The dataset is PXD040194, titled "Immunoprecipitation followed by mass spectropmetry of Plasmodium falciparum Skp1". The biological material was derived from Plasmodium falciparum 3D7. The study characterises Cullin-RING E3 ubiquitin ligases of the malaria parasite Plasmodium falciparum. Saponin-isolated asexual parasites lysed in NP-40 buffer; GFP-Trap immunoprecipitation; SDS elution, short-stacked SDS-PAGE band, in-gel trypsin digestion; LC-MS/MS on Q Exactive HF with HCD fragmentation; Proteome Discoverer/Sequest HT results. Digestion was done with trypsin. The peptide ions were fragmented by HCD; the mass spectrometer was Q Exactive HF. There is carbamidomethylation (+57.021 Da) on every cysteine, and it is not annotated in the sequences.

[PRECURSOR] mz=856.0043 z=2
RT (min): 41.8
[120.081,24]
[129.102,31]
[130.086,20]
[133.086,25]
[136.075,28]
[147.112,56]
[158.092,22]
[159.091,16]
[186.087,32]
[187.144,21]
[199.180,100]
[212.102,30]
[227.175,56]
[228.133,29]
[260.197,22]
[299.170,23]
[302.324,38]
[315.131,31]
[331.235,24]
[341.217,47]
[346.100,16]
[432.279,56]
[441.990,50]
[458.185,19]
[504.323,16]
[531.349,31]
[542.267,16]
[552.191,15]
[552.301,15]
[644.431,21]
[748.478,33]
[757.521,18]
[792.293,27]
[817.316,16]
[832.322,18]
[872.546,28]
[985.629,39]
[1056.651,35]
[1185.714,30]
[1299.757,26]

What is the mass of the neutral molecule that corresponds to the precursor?
That works out to 1709.994 Da: (m/z − 1.00728) × 2.

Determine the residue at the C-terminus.
K, lysine.

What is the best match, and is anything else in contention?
{"ILNANEALDLLVTAIK": "confident, 99%"}

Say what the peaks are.
129.102 is y1-H2O | 130.086 is y1-NH3 | 147.112 is y1 | 158.092 is int NA-CO | 186.087 is int NA | 199.180 is a2 | 227.175 is b2 | 228.133 is int LN | 260.197 is y2 | 299.170 is int LNA | 315.131 is int ANE | 331.235 is y3 | 341.217 is b3 | 432.279 is y4 | 531.349 is y5 | 644.431 is y6 | 757.521 is y7 | 872.546 is y8 | 985.629 is y9 | 1056.651 is y10 | 1185.714 is y11 | 1299.757 is y12

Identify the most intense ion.
It is a2 at m/z 199.180: the first 2 residues (IL), charge 1+, minus CO.